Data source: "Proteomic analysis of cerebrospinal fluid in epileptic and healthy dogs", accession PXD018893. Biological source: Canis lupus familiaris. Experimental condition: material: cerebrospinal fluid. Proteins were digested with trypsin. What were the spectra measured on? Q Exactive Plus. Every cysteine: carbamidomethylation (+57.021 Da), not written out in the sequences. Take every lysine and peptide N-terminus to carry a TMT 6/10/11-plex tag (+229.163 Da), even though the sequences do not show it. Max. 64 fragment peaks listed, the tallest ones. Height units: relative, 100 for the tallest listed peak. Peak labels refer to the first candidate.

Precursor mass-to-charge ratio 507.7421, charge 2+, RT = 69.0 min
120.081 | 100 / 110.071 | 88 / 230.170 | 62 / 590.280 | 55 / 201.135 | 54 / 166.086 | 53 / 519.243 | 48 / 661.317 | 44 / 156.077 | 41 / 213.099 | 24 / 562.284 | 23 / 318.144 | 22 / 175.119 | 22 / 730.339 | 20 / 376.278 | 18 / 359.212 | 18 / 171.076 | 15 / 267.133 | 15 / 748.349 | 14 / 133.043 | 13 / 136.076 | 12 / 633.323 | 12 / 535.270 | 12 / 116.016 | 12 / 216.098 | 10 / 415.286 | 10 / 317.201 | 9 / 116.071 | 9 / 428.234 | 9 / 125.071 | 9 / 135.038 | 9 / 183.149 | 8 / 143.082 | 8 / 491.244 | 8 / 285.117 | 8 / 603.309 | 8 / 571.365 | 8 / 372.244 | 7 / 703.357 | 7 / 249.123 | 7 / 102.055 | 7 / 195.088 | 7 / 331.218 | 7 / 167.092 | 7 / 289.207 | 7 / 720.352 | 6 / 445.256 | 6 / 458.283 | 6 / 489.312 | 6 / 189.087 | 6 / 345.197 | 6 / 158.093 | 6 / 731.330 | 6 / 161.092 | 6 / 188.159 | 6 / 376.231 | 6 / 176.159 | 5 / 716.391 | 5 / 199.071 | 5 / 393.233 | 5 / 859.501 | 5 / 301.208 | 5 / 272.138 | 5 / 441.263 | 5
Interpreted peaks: {"immonium E": 102.055, "immonium F": 120.081, "immonium C(cam)": 133.043, "y1": 166.086, "tag ion": 230.170, "y2-H2O": 249.123, "y2": 267.133, "a1": 331.218, "b1": 359.212, "a2": 491.244, "b2": 519.243, "a3": 562.284, "b3": 590.280, "a4": 633.323, "b4": 661.317, "a5": 720.352, "b5-H2O": 730.339, "b5": 748.349}
Peptide: ECAASTF
Estimated probability: 99%
PTMs: only the fixed ones
Formula: C40[13C]4H68N9[15N]O15S
Calculated monoisotopic mass: 1013.4691 Da
Termini: one end was not made by the enzyme